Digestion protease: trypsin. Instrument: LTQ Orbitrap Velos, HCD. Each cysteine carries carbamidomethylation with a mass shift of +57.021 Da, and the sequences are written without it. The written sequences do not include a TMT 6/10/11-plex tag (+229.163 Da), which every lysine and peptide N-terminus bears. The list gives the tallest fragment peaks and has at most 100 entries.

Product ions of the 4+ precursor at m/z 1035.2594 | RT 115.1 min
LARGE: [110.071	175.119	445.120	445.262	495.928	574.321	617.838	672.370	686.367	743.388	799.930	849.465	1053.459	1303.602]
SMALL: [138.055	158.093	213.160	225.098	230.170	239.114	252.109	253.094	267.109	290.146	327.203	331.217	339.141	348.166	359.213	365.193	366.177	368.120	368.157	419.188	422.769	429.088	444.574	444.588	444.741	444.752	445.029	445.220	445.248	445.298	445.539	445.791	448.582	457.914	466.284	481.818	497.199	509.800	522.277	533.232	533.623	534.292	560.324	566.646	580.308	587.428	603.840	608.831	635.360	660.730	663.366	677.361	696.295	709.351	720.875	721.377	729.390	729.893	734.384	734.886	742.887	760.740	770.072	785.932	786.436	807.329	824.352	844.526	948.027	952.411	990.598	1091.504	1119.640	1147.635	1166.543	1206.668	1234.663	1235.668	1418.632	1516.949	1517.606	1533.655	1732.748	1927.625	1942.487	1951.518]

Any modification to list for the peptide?
No, none.

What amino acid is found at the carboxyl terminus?
Arginine (R).

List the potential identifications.
* KQESSESHNIVITEHEVAQDDHLTQQYNEDR, confident

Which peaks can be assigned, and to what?
imm(H) 110.071
y1-NH3 158.093
y1 175.119
IV internal 213.160
SH internal 225.098
intact tag 230.170
EH-CO internal 239.114
HN internal 252.109
DH internal 253.094
EH internal 267.109
y2 290.146
NIV internal 327.203
SHN internal 339.141
HEV-H2O internal 348.166
HNI internal 365.193
HEV internal 366.177
DDH internal 368.120
TEH internal 368.157
y3 419.188
b3++ 422.769
b8+++ 457.914
b4++ 466.284
b9+++ 495.928
TEHE internal 497.199
b5++ 509.800
y4 533.232
b10+++ 533.623
b11+++ 566.646
b6++ 574.321
b1 587.428
b7-H2O++ 608.831
b7++ 617.838
b8-H2O++ 677.361
b8++ 686.367
y5 696.295
b9-H2O++ 734.384
b9-H2O++ isotope 734.886
b9++ 743.388
b10++ 799.930
y6-NH3 807.329
y6 824.352
b3 844.526
b11++ 849.465
y7 952.411
y8 1053.459
a6 1119.640
b6 1147.635
y9 1166.543
a7 1206.668
b7 1234.663
b7 isotope 1235.668
y10 1303.602
y11 1418.632
y12 1533.655
y14 1732.748

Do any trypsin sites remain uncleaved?
1 missed: after K1.

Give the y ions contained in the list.
y1, y2, y3, y4, y5, y6, y7, y8, y9, y10, y11, y12 and y14.

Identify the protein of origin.
Semenogelin-2 (SEMG2, Q02383), residues 547 to 577.